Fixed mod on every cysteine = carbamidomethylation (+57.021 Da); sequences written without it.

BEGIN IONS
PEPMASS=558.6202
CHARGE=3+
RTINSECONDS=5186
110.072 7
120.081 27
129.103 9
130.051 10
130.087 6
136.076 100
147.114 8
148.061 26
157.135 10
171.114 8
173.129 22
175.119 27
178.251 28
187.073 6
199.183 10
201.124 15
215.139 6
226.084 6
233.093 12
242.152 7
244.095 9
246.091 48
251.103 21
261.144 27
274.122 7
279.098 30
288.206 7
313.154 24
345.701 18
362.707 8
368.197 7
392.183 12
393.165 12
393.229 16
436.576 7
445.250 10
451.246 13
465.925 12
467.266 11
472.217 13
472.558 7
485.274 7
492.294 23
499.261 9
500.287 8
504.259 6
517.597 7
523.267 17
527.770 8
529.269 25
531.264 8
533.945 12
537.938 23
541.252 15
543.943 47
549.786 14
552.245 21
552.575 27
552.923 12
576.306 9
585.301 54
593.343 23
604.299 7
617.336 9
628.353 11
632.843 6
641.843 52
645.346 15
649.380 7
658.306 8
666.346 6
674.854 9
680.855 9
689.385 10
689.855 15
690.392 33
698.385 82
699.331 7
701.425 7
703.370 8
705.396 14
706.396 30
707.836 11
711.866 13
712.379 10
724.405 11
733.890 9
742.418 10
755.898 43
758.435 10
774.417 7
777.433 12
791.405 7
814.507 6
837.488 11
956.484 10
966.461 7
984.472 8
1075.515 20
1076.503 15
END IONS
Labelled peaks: none made
Peptide call: none found
Observed mass: 1672.839 Da

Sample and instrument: Material from Moorella thermoacetica ATCC 39073 was analysed. For digestion, trypsin was used. Instrument: Orbitrap Fusion Lumos (fragmentation by HCD).